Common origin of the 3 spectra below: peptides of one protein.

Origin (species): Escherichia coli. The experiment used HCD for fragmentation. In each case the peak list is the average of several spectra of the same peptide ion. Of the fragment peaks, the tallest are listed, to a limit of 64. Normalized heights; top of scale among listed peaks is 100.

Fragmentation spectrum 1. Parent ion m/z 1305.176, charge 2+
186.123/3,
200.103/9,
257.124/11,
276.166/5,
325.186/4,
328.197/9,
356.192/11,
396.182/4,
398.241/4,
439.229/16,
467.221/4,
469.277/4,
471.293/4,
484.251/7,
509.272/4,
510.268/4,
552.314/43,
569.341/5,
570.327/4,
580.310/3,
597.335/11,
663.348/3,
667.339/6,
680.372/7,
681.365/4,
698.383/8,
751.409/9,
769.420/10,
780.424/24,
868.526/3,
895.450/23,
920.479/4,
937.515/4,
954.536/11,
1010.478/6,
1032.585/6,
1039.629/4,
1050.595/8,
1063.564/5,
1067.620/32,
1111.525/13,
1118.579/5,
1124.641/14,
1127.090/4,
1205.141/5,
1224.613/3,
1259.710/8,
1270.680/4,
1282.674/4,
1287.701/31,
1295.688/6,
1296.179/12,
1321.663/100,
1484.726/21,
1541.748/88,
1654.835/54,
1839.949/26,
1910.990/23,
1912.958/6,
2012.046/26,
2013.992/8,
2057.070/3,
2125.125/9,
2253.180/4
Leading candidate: AQGVQLTAK(cm)LGYPITDDLDIYTR, 99%
Interpreted peaks: 276.17: y2; 439.23: y3; 552.31: y4; 667.34: y5; 780.42: y6; 895.45: y7; 1010.48: y8; 1111.53: y9; 1224.61: y10; 1321.66: y11; 1484.73: y12; 1541.75: y13; 1654.84: y14; 200.10: b2; 257.12: b3; 356.19: b4; 484.25: b5; 597.34: b6; 698.38: b7; 769.42: b8; 1118.58: y19-H2O++; 467.22: b5-NH3; 580.31: b6-NH3; 680.37: b7-H2O; 751.41: b8-H2O; 937.52: b9-H2O; 1050.60: b10-H2O; 1270.68: b12-H2O; 328.20: a4; 569.34: a6; 1296.18: p-H2O++; 398.24: int. GVQL; 681.37: b7-H2O M+1

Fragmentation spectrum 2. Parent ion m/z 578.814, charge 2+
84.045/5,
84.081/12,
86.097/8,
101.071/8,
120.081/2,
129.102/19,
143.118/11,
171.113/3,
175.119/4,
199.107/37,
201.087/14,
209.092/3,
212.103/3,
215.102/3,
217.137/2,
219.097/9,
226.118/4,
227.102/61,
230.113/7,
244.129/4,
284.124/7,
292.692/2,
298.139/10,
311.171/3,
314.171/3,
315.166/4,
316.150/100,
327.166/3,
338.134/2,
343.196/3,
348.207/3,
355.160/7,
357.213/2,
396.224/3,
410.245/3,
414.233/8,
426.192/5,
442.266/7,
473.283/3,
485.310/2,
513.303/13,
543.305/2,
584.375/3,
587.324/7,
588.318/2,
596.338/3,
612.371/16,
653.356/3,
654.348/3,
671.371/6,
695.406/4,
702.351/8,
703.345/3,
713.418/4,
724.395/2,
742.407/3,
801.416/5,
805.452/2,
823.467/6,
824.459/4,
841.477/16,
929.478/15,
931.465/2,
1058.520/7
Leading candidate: GIKDVVTQPQ(deam)A, 99%
Interpreted peaks: 219.10: y2; 316.15: y3; 171.11: b2; 414.23: b4; 513.30: b5; 612.37: b6; 713.42: b7; 357.21: b7++; 841.48: b8; 201.09: y2-H2O; 298.14: y3-H2O; 426.19: y4-H2O; 396.22: b4-H2O; 695.41: b7-H2O; 348.21: b7-H2O++; 823.47: b8-H2O; 143.12: a2; 485.31: a5; 584.38: a6; 314.17: int. DVV; 327.17: int. TQP; 343.20: int. KDV; 355.16: int. QPQ(deam); 442.27: int. KDVV; 84.05: Imm-Q-NH3; 84.08: Imm-K-NH3; 86.10: Imm-L/I; 101.07: Imm-Q; 824.46: b8-H2O M+1

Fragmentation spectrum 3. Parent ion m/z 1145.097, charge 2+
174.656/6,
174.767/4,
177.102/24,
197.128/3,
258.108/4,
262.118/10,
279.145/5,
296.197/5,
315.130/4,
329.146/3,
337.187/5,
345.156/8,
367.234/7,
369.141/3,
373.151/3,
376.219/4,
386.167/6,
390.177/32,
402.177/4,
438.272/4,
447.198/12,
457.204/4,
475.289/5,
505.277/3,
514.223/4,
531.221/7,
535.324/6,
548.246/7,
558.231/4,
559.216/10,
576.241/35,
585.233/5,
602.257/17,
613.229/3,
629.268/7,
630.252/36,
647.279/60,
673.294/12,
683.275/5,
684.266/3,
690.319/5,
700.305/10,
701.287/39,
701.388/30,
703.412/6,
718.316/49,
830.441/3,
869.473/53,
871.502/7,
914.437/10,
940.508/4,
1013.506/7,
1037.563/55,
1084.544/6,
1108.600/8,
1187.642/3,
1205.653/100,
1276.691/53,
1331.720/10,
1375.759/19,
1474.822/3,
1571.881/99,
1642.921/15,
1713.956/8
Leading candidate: (cam)-FGQGEAAPVVAPAPAPAPEVQTK, 98%
Interpreted peaks: 376.22: y3; 475.29: y4; 701.39: y6; 869.47: y8; 940.51: y9; 1037.56: y10; 1108.60: y11; 1205.65: y12; 1276.69: y13; 1375.76: y14; 1474.82: y15; 1571.88: y16; 1642.92: y17; 1713.96: y18; 262.12: b2; 390.18: b3; 447.20: b4; 576.24: b5; 647.28: b6; 718.32: b7; 914.44: b9; 1013.51: b10; 1084.54: b11; 1187.64: y12-H2O; 373.15: b3-NH3; 558.23: b5-H2O; 559.22: b5-NH3; 629.27: b6-H2O; 630.25: b6-NH3; 700.31: b7-H2O; 701.29: b7-NH3; 177.10: a1; 548.25: a5; 690.32: a7; 197.13: int. PV; 258.11: int. GEA; 296.20: int. PVV; 315.13: int. QGE; 329.15: int. GEAA; 337.19: int. APAP; 367.23: int. APVV; 386.17: int. QGEA; 505.28: int. PAPAPA; 535.32: int. PVVAPA

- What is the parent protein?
  Outer membrane protein A (ompA, P0A910).

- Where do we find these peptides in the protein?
  AQGVQLTAKLGYPITDDLDIYTR (95-117), FGQGEAAPVVAPAPAPAPEVQTK (191-213), GIKDVVTQPQA (336-346).

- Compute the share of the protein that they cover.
  16%, that is 57 of 346 residues.